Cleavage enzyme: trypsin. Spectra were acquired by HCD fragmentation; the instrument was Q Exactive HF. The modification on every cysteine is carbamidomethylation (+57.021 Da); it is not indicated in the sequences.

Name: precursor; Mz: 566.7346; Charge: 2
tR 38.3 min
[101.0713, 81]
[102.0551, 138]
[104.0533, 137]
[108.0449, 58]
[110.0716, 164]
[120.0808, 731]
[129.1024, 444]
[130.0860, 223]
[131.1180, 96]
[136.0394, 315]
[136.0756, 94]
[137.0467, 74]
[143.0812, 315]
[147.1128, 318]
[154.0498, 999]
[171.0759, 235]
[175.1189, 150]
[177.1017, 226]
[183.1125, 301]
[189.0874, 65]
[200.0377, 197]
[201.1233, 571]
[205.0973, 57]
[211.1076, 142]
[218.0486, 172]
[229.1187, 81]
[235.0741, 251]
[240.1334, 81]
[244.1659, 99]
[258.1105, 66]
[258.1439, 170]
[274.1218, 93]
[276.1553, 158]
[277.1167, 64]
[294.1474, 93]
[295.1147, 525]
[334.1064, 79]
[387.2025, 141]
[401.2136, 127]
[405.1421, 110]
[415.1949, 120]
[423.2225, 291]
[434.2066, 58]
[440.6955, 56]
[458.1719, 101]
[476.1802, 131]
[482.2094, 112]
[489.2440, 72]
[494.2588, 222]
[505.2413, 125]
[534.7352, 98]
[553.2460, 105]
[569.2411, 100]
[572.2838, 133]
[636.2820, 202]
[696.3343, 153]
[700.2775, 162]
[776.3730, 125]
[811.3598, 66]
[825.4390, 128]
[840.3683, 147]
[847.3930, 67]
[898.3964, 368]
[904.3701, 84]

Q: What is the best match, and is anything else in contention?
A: SM(+15.99)SDMAAFEK
Confidence: confident

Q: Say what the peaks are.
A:
y1+: 147.1128
y2+: 276.1553
y3+: 423.2225
y4+: 494.2588
y6+: 696.3343
y7+: 811.3598
y8+: 898.3964
b2+: 235.0741
y1-H2O+: 129.1024
y1-NH3+: 130.0860
y2-H2O+: 258.1439
y8-H2O++: 440.6955
b2-CH4SO+: 171.0759
precursor-CH4SO++: 534.7352
internal MAA: 274.1218
internal SDM: 334.1064
internal SDMA: 405.1421
imm E: 102.0551
imm M: 104.0533
imm F: 120.0808

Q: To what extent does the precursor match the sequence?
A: Computed m/z 566.7361, giving -2.6 ppm error.

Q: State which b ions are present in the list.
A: b2.